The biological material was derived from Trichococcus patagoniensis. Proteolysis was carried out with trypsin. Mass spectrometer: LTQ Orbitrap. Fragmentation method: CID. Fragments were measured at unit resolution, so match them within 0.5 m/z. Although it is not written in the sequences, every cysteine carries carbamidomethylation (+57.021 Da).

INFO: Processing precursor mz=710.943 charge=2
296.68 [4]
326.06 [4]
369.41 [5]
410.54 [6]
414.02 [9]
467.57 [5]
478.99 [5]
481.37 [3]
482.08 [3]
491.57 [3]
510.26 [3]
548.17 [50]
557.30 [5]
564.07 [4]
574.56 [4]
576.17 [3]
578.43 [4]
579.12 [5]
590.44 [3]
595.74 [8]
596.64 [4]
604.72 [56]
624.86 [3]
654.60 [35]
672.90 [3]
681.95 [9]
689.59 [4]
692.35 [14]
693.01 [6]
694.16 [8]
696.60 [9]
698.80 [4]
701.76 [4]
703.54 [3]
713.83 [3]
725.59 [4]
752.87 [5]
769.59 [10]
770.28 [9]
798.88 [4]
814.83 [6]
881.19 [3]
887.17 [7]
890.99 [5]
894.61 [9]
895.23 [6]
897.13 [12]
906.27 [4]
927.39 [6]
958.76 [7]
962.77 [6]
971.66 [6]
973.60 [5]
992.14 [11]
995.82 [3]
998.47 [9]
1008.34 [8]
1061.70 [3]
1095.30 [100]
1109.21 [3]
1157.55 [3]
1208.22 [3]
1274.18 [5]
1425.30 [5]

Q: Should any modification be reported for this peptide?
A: No, none.

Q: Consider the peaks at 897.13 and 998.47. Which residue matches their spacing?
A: The distance between the peaks is 101.34, which fits the residue mass of threonine (T), 101.05.

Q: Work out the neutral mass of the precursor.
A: The neutral mass is 1419.871 Da, from (m/z − 1.00728) × 2.

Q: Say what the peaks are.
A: 897.13 [y_8] | 998.47 [y_9 +T] | 1095.30 [y_10 +P] | 548.17 [y_10²⁺] | 604.72 [y_11²⁺ +L] | 654.60 [y_12²⁺ +V] | 326.06 [b_3 +LVL] | 1157.55 [b_11-H2O] | 701.76 [parent-H2O²⁺]

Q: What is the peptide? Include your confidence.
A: LVLPTPDLLVNVK
Confidence: 98%

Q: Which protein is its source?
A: Ribonuclease J (rnj, A0A2T5IRE2), residues 269 to 281.

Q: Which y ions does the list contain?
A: y8, y9, y10, y11 and y12.